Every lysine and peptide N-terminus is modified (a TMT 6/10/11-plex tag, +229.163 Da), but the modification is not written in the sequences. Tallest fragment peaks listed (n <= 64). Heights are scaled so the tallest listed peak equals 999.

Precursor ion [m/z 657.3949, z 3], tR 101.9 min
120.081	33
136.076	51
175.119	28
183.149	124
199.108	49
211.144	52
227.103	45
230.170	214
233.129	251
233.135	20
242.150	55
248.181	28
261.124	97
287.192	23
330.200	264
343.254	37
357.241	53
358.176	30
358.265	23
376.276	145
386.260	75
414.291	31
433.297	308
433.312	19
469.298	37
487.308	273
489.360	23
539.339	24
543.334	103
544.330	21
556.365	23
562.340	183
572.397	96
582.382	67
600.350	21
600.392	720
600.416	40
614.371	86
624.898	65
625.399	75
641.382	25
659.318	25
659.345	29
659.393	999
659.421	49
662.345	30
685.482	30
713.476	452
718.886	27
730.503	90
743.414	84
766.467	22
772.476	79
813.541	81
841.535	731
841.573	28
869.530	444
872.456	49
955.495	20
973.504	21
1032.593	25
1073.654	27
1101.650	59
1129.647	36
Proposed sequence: GVTILQPYPLPEGK
Probability correct: 99%
Molecular formula: C87[13C]8H154N18[15N]2O24
Backbone bonds with an ion: 13 of 13
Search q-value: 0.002
From protein: Mediator of RNA polymerase II transcription subunit 20 (MED20, P91641)
Order not shown by the fragments: none
Fragment annotation:
- y4, 659.393
- b6, 841.535
- b4, 600.392
- b5, 713.476
- y6, 869.530
- y2, 433.297
- b3, 487.308
- y4^2, 330.200
- internal PY-CO, 233.129
- tag ion, 230.170
- y3, 562.340
- y1, 376.276
- internal PL-CO, 183.149
- internal PY, 261.124
- a4, 572.397
- a6, 813.541
- y5, 772.476
- b2, 386.260
- b4-H2O, 582.382
- b8, 1101.650
- internal LQ, 242.150
- internal PL, 211.144
- immonium Y, 136.076
- internal PE-CO, 199.108
- internal PE, 227.103
- b3-H2O, 469.298
- y8, 1129.647
- internal PYP, 358.176
- a5, 685.482
- a8, 1073.654
- y4-H2O, 641.382
- y7, 1032.593
- b1, 287.192
- a2, 358.265
- y3-H2O, 544.330

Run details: Species of origin: Drosophila melanogaster. Sample conditions: run type: fraction series; strain: w1118; material: thorax (skeletal muscle), male; mixed conditions: age 1 week and 8 weeks; fraction: 3. Proteolytic enzyme: trypsin. Mass spectrometer: Orbitrap Fusion. Fragmentation method: HCD.